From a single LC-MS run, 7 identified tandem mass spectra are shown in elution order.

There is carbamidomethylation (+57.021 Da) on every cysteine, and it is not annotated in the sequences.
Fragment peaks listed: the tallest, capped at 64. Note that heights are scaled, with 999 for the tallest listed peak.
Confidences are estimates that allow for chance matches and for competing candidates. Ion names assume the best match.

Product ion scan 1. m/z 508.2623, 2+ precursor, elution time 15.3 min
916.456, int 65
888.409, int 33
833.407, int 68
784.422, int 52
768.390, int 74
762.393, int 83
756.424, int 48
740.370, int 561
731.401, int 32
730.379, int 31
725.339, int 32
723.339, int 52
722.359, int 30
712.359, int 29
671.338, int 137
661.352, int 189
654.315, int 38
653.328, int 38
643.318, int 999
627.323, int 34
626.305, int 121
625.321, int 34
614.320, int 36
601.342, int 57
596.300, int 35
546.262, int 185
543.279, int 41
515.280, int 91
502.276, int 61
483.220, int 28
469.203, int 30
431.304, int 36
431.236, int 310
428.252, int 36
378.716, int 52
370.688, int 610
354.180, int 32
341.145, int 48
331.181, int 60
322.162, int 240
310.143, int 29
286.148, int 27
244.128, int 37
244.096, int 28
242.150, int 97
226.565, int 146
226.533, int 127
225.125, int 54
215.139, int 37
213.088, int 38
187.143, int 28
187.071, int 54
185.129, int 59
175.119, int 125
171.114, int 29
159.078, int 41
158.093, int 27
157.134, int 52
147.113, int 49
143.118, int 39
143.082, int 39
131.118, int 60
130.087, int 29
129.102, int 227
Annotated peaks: 175.119: y(1) | 431.236: y(4) | 502.276: y(5) | 601.342: y(6) | 730.379: y(7) | 916.456: y(9) | 158.093: y(1)-NH3 | 129.102: a(2)
Peptide call: VGEEVAAANR
Chance of being right: 90%
Monoisotopic mass: 1014.5094 Da
Matched intensity: 14%
Backbone bonds with an ion: 6 of 9
Source protein: Ras-GAP domain-containing protein (FOMPIDRAFT_149416, S8FR93)

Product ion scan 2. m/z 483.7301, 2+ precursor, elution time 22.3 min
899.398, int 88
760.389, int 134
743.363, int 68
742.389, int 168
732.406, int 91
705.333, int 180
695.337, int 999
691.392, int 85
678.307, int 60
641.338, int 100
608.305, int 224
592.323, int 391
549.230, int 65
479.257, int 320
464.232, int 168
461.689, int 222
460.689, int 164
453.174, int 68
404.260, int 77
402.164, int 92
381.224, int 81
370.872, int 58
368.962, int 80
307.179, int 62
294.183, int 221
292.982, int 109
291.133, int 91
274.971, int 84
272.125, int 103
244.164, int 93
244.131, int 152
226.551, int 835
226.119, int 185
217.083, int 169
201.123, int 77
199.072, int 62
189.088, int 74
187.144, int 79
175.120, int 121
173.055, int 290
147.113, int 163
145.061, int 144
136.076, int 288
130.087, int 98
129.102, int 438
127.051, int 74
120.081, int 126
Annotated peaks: 147.113: y(1) | 294.183: y(2) | 479.257: y(4) | 608.305: y(5) | 695.337: y(6) | 173.055: b(2) | 272.125: b(3) | 129.102: y(1)-H2O | 130.087: y(1)-NH3 | 678.307: y(6)-NH3 | 145.061: a(2) | 244.131: a(3) | 402.164: int. SEGQ | 120.081: immonium F
Peptide call: DGVSEGQFK
Chance of being right: 99%
Monoisotopic mass: 965.4454 Da
Matched intensity: 42%
Backbone bonds with an ion: 6 of 8
Source protein: Argonaute-like protein (FOMPIDRAFT_1058570, S8FRA0)

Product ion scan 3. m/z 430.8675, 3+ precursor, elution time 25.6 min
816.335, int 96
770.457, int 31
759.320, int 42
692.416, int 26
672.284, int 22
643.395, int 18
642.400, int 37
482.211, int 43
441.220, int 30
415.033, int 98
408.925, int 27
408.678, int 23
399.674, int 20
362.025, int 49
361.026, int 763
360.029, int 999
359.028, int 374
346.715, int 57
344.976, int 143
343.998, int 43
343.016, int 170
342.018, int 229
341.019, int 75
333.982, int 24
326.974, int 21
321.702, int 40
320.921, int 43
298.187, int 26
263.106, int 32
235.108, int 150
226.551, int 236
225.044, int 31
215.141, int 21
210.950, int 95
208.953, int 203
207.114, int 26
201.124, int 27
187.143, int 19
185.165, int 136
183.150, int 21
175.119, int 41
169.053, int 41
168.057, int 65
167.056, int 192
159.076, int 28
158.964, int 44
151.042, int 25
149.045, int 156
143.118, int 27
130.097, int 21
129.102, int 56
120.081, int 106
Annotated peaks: 175.119: y(1) | 441.220: y(3) | 672.284: y(5) | 759.320: y(6) | 816.335: y(7) | 408.678: y(7)(2+) | 482.211: y(8)(2+) | 399.674: y(7)-H2O(2+) | 185.165: a(2) | 120.081: immonium F
Peptide call: VIDFGSACHER
Chance of being right: 90%
Monoisotopic mass: 1289.5823 Da
Matched intensity: 10%
Backbone bonds with an ion: 6 of 10

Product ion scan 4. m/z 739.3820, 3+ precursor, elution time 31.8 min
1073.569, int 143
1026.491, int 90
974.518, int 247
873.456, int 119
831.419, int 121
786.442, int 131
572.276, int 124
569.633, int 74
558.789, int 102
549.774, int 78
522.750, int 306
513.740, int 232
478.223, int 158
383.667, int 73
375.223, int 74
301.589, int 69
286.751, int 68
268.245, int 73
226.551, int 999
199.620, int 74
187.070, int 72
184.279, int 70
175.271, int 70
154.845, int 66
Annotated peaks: 375.223: y(3) | 786.442: y(7) | 873.456: y(8) | 974.518: y(9) | 1073.569: y(10) | 187.070: b(2) | 522.750: b(10)(2+) | 572.276: b(11)(2+) | 478.223: b(9)-H2O(2+) | 1026.491: b(10)-H2O | 513.740: b(10)-H2O(2+)
Peptide call: EGVELHHGNAVVTSPNTVEVK
Chance of being right: 90%
Monoisotopic mass: 2215.1233 Da
Matched intensity: 47%
Backbone bonds with an ion: 7 of 20
Source protein: Glutathione reductase (FOMPIDRAFT_1037476, S8E5B9)

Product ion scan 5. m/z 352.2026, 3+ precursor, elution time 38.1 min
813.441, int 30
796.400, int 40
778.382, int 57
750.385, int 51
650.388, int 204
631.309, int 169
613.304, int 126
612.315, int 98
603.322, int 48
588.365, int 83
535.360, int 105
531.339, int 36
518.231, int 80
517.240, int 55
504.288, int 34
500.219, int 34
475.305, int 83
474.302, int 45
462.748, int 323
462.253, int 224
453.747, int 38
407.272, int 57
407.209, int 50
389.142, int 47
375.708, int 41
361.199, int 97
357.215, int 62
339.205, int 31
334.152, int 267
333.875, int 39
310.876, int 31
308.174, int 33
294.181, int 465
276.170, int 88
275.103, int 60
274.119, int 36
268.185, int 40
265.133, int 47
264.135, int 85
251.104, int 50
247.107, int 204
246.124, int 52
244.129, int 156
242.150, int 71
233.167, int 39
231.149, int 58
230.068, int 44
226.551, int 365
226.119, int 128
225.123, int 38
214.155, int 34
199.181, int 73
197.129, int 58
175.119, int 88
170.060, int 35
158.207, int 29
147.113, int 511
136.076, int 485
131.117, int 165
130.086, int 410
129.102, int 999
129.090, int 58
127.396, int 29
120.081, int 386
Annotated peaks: 147.113: y(1) | 294.181: y(2) | 535.360: y(4) | 268.185: y(4)(2+) | 650.388: y(5) | 242.150: b(2) | 129.102: y(1)-H2O | 130.086: y(1)-NH3 | 276.170: y(2)-H2O | 462.253: y(7)-H2O(2+) | 462.748: y(7)-NH3(2+) | 225.123: b(2)-NH3 | 631.309: b(5)-NH3 | 214.155: a(2) | 244.129: int. DK | 357.215: int. DKI | 120.081: immonium F | 136.076: immonium Y
Peptide call: IQYDKIFK
Chance of being right: 99%
Monoisotopic mass: 1053.5859 Da
Matched intensity: 59%
Backbone bonds with an ion: 5 of 7
Source protein: Aldehyde dehydrogenase domain-containing protein (FOMPIDRAFT_1168103, S8DXK2)

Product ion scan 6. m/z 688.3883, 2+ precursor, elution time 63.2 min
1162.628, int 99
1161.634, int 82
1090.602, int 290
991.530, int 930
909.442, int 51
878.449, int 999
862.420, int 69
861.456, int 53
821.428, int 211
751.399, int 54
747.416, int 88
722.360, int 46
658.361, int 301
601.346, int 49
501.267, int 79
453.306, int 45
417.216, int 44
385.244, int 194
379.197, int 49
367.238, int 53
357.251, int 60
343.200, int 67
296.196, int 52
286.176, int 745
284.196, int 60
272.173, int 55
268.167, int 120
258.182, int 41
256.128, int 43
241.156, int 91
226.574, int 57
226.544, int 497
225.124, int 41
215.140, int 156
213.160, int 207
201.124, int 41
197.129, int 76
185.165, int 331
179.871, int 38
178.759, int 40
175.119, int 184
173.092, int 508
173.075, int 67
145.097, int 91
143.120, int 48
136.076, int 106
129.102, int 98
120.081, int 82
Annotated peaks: 175.119: y(1) | 601.346: y(5) | 991.530: y(8) | 1161.634: y(10) | 215.140: b(2) | 385.244: b(4) | 197.129: b(2)-H2O | 367.238: b(4)-H2O | 357.251: a(4) | 284.196: int. ILG | 136.076: immonium Y | 1162.628: y(10)+i
Peptide call: TILGVYQQLNAR
Chance of being right: 90%
Monoisotopic mass: 1374.7619 Da
Matched intensity: 26%
Backbone bonds with an ion: 4 of 11
Source protein: Protein NO VEIN C-terminal domain-containing protein (FOMPIDRAFT_1047848, S8ECZ0)

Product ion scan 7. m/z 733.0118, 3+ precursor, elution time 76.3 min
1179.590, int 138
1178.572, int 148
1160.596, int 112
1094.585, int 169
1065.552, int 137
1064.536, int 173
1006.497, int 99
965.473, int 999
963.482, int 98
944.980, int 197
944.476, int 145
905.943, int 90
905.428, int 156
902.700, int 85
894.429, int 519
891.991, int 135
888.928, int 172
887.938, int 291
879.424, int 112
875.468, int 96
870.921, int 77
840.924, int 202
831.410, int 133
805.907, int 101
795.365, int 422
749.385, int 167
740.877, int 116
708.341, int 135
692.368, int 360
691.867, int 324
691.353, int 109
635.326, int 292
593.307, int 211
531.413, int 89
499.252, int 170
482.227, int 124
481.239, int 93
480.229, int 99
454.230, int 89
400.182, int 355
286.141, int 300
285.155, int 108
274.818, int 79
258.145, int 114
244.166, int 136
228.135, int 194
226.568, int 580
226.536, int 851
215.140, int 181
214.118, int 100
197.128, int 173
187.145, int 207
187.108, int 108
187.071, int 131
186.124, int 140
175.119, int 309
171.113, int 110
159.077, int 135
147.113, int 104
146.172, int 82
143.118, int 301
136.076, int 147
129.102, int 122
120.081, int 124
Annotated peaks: 175.119: y(1) | 691.353: y(12)(2+) | 740.877: y(13)(2+) | 840.924: y(15)(2+) | 905.428: y(16)(2+) | 187.071: b(2) | 159.077: a(2) | 136.076: immonium Y
Peptide call: DASNEAEVLVRDYGVDASMR
Chance of being right: 90%
Monoisotopic mass: 2196.0117 Da
Matched intensity: 10%
Backbone bonds with an ion: 6 of 19

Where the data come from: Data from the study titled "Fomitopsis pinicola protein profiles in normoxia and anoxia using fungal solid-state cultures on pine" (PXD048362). Sample: Fomitopsis pinicola. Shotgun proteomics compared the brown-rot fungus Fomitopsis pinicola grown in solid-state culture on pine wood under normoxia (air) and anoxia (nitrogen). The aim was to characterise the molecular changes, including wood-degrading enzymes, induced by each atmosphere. Proteins run briefly into SDS-PAGE, excised as a single band, trypsin digested; peptides analysed by LC-MS/MS on an Orbitrap (Q-Exactive HF / Exploris 480). Digestion enzyme: trypsin. Recorded on Orbitrap Exploris 480.